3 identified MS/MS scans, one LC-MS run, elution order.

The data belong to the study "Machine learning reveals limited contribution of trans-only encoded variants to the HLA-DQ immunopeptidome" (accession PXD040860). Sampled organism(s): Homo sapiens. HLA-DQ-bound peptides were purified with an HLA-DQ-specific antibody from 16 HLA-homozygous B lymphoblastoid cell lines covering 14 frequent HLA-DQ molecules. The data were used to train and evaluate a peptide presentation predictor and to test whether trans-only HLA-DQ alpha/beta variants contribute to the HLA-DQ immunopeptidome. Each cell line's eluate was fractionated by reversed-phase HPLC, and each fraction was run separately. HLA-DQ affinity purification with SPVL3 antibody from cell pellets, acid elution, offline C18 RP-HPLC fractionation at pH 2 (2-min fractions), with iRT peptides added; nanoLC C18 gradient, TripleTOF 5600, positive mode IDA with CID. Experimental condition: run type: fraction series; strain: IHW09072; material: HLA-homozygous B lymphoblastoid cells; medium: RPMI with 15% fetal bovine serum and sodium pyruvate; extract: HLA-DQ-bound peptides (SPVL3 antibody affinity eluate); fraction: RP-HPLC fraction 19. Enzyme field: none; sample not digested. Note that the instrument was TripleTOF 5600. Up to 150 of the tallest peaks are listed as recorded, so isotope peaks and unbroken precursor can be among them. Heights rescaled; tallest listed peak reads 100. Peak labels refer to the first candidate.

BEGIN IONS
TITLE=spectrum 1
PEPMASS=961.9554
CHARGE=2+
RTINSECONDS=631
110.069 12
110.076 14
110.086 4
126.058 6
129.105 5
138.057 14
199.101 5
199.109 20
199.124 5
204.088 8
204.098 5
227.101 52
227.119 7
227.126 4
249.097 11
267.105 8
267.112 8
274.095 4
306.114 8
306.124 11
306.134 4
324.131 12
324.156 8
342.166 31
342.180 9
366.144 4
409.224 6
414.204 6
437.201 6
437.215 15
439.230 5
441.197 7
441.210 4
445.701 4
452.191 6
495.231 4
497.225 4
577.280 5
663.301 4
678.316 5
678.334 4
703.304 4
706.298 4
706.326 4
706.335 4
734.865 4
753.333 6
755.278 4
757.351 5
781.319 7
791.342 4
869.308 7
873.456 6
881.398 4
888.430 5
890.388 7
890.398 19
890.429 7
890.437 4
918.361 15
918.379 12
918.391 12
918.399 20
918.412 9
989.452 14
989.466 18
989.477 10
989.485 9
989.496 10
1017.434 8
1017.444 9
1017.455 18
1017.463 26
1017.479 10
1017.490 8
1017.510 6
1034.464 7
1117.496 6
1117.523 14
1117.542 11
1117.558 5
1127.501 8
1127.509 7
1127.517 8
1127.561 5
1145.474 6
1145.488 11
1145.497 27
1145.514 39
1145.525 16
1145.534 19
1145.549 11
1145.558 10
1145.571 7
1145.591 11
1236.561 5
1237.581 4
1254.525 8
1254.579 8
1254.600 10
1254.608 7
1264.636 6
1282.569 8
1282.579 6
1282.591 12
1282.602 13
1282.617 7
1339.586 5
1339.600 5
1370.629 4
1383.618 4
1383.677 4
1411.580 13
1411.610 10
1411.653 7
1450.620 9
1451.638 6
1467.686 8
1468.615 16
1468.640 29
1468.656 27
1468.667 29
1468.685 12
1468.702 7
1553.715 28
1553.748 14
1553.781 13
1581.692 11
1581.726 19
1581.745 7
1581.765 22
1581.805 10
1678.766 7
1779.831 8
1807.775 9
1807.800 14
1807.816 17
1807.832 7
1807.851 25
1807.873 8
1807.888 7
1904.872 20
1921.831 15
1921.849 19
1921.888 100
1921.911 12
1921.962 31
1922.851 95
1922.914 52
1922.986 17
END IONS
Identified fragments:
m/z 110.07: immonium H
m/z 227.10: y2-H2O
m/z 324.16: y3-H2O
m/z 342.17: y3
m/z 414.20: b3
m/z 577.28: b4
m/z 678.32: b5
m/z 706.30: b11²⁺
m/z 753.33: a6
m/z 781.32: b6
m/z 888.43: y8-H2O
m/z 890.39: a7
m/z 918.39: b7
m/z 989.47: a8
m/z 1017.46: b8
m/z 1117.52: a9
m/z 1127.51: b9-H2O
m/z 1145.51: b9
m/z 1254.58: a10
m/z 1282.57: b10
m/z 1383.62: a11
m/z 1411.61: b11
m/z 1450.62: b12-H2O
m/z 1451.64: b12-H2O 13C
m/z 1468.64: b12
m/z 1553.72: a13
m/z 1581.73: b13
m/z 1678.77: b14
m/z 1779.83: a15
m/z 1807.82: b15
Top candidate: EQRYTCHVQHEGLPEP
Est. probability: 99%
Modified residues: none
Theoretical neutral mass: 1921.8741 Da
Order taken from the database: E1-R3

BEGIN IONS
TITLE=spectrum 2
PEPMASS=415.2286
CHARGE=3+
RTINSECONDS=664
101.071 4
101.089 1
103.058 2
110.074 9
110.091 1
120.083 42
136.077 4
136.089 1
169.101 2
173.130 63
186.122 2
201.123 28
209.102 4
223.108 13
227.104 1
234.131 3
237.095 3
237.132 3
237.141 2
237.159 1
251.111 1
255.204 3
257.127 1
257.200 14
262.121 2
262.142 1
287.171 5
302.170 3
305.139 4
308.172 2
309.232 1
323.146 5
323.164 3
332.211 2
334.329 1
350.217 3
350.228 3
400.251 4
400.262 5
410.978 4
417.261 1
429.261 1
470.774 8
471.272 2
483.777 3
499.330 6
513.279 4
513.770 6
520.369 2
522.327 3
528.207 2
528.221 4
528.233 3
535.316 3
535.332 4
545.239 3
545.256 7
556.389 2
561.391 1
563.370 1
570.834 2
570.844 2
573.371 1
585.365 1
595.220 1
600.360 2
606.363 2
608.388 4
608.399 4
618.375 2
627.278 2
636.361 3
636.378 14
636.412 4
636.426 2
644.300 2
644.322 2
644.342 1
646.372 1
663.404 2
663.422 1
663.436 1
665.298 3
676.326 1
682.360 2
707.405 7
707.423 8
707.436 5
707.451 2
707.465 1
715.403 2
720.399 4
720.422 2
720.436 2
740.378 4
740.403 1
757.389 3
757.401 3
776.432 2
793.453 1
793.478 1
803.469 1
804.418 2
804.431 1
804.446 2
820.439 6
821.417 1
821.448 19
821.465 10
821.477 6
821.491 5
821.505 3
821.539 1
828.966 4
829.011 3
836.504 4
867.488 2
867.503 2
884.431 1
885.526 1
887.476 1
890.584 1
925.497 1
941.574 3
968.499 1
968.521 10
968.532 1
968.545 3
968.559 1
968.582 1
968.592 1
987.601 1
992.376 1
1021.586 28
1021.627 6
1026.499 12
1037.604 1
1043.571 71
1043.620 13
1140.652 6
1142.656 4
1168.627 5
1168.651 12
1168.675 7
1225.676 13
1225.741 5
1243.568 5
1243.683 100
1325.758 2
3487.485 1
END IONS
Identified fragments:
m/z 110.07: immonium H
m/z 120.08: immonium F
m/z 173.13: a2
m/z 186.12: int(GK)
m/z 201.12: b2
m/z 209.10: int(HA)
m/z 223.11: y2
m/z 237.13: int(VH)
m/z 262.12: int(NF)
m/z 287.17: int(TGK)
m/z 302.17: b3
m/z 308.17: int(VHA)
m/z 323.15: int(HAN)
m/z 350.22: int(LVH)
m/z 350.23: b7²⁺
m/z 400.26: int(TGKL)
m/z 513.28: y10-H2O²⁺
m/z 513.77: y10-NH3²⁺
m/z 528.22: y5-NH3
m/z 545.24: y5
m/z 600.36: b6
m/z 627.28: y6-NH3
m/z 644.32: y6
m/z 740.38: y7-NH3
m/z 757.40: y7
m/z 836.50: b8
m/z 925.50: y9-NH3
m/z 1021.59: b10
m/z 1043.57: y10
m/z 1140.65: a11
m/z 1142.66: y11
m/z 1168.65: b11
m/z 1243.68: precursor
Top candidate: TVTGKLVHANFG
Est. probability: 99%
Modified residues: none
Theoretical neutral mass: 1242.6721 Da
Order taken from the database: G4-K5, A9-N10

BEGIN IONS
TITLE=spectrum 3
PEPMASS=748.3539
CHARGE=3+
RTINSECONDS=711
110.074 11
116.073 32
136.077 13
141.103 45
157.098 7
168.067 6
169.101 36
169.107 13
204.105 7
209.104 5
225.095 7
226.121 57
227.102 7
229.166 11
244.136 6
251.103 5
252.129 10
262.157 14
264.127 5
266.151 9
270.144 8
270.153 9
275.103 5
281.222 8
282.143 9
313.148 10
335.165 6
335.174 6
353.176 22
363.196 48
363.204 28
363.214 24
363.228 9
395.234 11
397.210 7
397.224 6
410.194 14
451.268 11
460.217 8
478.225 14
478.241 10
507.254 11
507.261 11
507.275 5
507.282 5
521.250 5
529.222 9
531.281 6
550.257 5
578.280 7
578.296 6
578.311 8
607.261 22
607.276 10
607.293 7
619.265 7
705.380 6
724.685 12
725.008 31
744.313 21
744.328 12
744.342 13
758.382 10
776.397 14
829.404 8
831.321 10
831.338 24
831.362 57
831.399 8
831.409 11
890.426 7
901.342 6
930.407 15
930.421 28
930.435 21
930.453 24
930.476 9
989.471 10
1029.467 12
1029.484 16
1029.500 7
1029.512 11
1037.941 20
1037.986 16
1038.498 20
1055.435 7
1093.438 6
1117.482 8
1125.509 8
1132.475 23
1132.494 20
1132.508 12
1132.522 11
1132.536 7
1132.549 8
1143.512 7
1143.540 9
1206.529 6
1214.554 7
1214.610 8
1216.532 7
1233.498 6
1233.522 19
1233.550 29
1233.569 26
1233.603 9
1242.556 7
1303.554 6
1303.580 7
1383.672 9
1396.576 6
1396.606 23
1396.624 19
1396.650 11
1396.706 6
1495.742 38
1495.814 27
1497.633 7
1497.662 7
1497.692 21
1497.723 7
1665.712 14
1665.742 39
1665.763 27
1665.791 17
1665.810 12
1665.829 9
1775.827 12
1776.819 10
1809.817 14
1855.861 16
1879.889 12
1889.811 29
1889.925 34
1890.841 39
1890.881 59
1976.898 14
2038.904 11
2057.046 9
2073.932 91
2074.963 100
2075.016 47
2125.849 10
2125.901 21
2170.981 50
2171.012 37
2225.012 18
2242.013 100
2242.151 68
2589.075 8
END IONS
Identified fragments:
m/z 110.07: immonium H
m/z 136.08: immonium Y
m/z 141.10: a2
m/z 169.10: b2
m/z 266.15: b3
m/z 270.14: int(PAT)
m/z 282.14: int(PPS)
m/z 313.15: int(SPQ)
m/z 335.17: b4-H2O
m/z 353.18: b4
m/z 363.20: y3
m/z 460.22: y4-H2O
m/z 478.23: y4
m/z 507.26: int(PPSPQ)
m/z 578.30: int(PSPQPA)
m/z 578.31: b6
m/z 607.26: y5
m/z 724.69: y20³⁺
m/z 744.33: y6
m/z 829.40: b9-H2O
m/z 831.36: y7
m/z 930.42: y8
m/z 989.47: y18²⁺
m/z 1029.47: y19-NH3²⁺
m/z 1029.48: y9
m/z 1037.99: y19²⁺
m/z 1038.50: y19²⁺ 13C
m/z 1132.51: y10
m/z 1214.55: b12
m/z 1216.53: y11-NH3
m/z 1233.55: y11
m/z 1396.62: y12
m/z 1497.69: y13
m/z 1665.76: y15
m/z 1775.83: y16-H2O
m/z 1776.82: y16-H2O 13C
m/z 1890.88: y17
m/z 2074.96: y19
Top candidate: APPSPQPATYTCVVSHEDSRT
Est. probability: 99%
Modified residues: none
Theoretical neutral mass: 2242.0324 Da
Order taken from the database: P5-Q6, P7-A8, S19-T21